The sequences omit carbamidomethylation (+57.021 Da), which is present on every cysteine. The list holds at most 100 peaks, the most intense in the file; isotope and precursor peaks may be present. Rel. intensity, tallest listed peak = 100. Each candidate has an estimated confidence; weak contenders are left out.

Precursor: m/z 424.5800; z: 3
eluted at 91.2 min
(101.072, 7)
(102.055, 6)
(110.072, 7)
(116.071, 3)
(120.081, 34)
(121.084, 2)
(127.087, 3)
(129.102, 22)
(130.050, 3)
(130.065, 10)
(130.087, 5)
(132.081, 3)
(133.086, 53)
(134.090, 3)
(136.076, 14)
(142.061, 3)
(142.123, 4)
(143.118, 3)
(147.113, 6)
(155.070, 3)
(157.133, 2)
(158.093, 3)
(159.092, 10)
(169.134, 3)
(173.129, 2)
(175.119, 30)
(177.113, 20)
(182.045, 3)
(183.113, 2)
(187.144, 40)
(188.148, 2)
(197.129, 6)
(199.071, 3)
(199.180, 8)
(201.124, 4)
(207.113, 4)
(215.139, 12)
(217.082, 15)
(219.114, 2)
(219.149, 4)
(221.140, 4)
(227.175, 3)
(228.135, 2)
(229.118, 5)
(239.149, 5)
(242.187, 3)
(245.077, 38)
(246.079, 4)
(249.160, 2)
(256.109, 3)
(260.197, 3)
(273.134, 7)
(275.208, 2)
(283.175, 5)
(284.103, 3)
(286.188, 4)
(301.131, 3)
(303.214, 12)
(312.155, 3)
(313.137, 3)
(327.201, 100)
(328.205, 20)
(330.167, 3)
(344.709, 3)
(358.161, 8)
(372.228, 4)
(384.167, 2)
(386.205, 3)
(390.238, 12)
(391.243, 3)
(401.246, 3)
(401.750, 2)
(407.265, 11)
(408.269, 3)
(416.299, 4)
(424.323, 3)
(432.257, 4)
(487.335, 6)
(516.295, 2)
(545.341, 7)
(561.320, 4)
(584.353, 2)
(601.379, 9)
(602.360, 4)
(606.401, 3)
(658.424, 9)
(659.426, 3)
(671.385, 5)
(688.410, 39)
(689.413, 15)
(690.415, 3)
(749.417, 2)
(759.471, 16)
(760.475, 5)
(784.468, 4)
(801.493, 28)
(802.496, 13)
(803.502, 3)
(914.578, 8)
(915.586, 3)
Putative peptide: IN[Deamidated]EILSNALKR (prob. 90%)
PTMs: deamidation on N2 | Chemical formula: C55H98N16O18 | Intensity explained: 26% | Bonds covered: 9 of 10 | Protein match: Heterogeneous nuclear ribonucleoprotein M (HNRNPM, P52272) | Order not shown by the fragments: I1-N2
Peaks accounted for: 102.055 -> Imm-E, 158.093 -> y1-NH3, 175.119 -> y1, 201.124 -> a2, 229.118 -> b2, 286.188 -> y2-NH3, 303.214 -> y2, 330.167 -> a3, 344.709 -> y6^2, 358.161 -> b3, 386.205 -> internal-LSNA, 401.246 -> y7^2, 401.750 -> y7^2+i, 416.299 -> y3, 487.335 -> y4, 584.353 -> y5-NH3, 601.379 -> y5, 671.385 -> y6-NH3, 688.410 -> y6, 689.413 -> y6+i, 690.415 -> y6+2i, 784.468 -> y7-NH3, 801.493 -> y7, 802.496 -> y7+i, 803.502 -> y7+2i, 914.578 -> y8, 915.586 -> y8+i

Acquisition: Taxon: Homo sapiens. Experimental condition: material: peripheral blood mononuclear cells; treatment: inflammatory stimulation plus dexamethasone; extract: nuclear proteins; method: Q Exactive LC-MS/MS. Proteins were proteolysed with trypsin. MS2 fragmentation method: HCD.